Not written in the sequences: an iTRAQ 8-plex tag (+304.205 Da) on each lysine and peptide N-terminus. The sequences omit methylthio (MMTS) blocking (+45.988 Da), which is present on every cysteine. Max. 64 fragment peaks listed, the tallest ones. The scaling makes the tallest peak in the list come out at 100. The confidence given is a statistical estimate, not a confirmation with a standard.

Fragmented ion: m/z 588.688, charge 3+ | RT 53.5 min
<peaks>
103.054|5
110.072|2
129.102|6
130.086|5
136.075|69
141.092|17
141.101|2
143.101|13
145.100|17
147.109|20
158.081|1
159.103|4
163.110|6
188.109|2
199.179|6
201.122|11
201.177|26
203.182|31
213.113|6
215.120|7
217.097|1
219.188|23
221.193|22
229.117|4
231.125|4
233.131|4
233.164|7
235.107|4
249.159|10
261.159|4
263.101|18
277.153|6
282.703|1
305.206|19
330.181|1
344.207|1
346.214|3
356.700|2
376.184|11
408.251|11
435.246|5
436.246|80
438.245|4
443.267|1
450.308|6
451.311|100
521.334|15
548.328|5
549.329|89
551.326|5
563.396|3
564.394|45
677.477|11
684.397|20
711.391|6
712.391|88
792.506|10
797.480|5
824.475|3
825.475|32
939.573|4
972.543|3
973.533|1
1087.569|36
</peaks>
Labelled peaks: 136.075: immonium Y | 201.122: DL-CO internal | 229.117: DL internal | 235.107: FD-CO internal | 249.159: LY-CO internal | 263.101: FD internal | 277.153: LY internal | 282.703: y2++ | 376.184: LFD internal | 408.251: a1 | 436.246: b1 | 451.311: y1 | 521.334: a2 | 549.329: b2 | 564.394: y2 | 677.477: y3 | 684.397: a3 | 712.391: b3 | 792.506: y4 | 797.480: a4 | 825.475: b4 | 939.573: y5 | 972.543: b5 | 1087.569: b6
Matches:
* MLYLFDLIK (confidence 0.99)
Modifications: only the fixed ones
Share of listed intensity explained: 69%
Bond coverage: 8 of 8
Order not shown by the fragments: none

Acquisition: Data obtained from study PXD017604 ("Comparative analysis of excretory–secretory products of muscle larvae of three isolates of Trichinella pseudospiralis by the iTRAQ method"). This sample is of Trichinella pseudospiralis origin. Experimental condition: material: excretory-secretory products of muscle larvae; time: muscle larva stage; isolates mixed: USA, Australia, Russia (2 channels each). The protease used was trypsin. MS used: Q Exactive.